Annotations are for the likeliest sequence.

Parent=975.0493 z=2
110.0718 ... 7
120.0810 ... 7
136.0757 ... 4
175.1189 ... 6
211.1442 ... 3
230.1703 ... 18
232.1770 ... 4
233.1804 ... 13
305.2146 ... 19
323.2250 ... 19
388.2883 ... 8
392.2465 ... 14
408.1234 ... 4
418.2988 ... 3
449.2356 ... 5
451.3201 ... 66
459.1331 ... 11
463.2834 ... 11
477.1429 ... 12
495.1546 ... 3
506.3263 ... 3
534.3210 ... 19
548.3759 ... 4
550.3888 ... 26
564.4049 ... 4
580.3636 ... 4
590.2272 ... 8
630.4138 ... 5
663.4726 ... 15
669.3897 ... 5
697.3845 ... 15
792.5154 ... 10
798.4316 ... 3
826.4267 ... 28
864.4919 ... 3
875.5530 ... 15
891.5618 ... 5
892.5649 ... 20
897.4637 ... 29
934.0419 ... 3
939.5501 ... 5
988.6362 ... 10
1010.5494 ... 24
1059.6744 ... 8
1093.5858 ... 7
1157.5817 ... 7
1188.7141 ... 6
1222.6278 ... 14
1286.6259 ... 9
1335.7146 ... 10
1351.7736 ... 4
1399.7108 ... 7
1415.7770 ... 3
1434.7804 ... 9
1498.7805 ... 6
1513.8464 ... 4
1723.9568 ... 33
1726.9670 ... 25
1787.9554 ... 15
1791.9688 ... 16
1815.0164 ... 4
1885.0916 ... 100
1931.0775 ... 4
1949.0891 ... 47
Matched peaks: 136.08: Y immonium, 305.21: tag ion, 392.25: b1, 451.32: y1, 463.28: b2, 506.33: a3, 534.32: b3, 550.39: y2, 663.47: y3, 669.39: a4, 697.38: b4, 792.52: y4, 798.43: a5, 826.43: b5, 875.55: y5-64, 897.46: b6, 939.55: y5, 988.64: y6-64, 1010.55: b7, 1059.67: y7-64, 1093.59: b8-64, 1157.58: b8, 1188.71: y8-64, 1222.63: b9-64, 1286.63: b9, 1335.71: b10-64, 1351.77: y9-64, 1399.71: b10, 1415.78: y9, 1434.78: b11-64, 1498.78: b11, 1949.09: prec
Best hit: [TMTpro]-SAAYEALM[Oxidation]EIVK[TMTpro] (99%)
Molecular formula: C75[13C]14H147N15[15N]4O26S
Theoretical neutral mass: 1948.0836 Da
Precursor error: +0.2 ppm
Backbone bonds with an ion: 11 of 11
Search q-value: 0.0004
Protein match: Importin subunit beta-1 (KPNB1, A0A9F2NQH5)
Residues: 526-537
Neutral mass: 1948.084 Da
Order taken from the database: none

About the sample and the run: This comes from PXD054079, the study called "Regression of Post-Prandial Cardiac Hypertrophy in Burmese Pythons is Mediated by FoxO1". Source species: Python bivittatus. Sample conditions: material: heart ventricle tissue; mixed: pooled feeding timepoints (TMT multiplex). Protease: trypsin. Source instrument: Q Exactive HF-X. Processing: isotope clusters collapsed and converted to charge 1; other peaks left as measured.